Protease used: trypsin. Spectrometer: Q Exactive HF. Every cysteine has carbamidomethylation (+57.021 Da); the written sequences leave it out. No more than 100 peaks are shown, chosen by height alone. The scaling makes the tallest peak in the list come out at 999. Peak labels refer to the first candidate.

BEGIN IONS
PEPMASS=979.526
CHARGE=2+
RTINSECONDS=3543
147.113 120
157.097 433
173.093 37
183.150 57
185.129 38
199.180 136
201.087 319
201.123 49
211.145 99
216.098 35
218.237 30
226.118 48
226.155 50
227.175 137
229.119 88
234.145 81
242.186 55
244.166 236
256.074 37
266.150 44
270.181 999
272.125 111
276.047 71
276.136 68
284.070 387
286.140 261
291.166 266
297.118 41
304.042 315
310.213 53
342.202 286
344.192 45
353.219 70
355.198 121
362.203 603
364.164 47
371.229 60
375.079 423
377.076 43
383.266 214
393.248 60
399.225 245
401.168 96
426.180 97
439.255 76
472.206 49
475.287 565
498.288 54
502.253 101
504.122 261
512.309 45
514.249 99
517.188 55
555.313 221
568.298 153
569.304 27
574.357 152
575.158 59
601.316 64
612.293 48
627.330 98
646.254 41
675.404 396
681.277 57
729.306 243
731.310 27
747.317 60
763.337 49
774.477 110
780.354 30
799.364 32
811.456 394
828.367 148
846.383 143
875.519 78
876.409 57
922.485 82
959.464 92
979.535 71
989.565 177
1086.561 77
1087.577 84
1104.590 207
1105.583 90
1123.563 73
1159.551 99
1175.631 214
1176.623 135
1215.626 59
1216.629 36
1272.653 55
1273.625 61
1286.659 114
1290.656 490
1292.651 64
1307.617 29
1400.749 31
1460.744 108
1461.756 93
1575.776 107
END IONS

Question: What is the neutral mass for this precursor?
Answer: Subtract 1.00728 from the m/z and multiply the result by 2: 1957.037 Da.

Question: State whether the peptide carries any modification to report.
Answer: Yes, it is modified: carbamylation on the N-terminus.

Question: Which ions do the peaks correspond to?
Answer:
270.18: b2+
362.20: y4+
475.29: y5+
1290.66: y13+
157.10: b1+
675.40: y7+
342.20: internal ILD
291.17: y3+
286.14: internal LDG
399.23: internal ILDG
555.31: b5+
383.27: b3+
1175.63: y12+
1104.59: y11+
989.57: y10+
574.36: y6+
227.18: internal IL
199.18: internal IL-CO
147.11: y1+
774.48: y8+
1575.78: y16+
401.17: internal DGLD
229.12: internal LD
234.15: y2+
875.52: y9+
1273.63: y13-NH3+
242.19: a2+
1272.65: y13-H2O+
498.29: b4+
201.12: internal TV
344.19: y4-H2O+
185.13: internal IA
216.10: internal NT

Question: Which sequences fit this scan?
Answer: [Carbamyl]-IILDGLDADNTVTVIAGSK 90%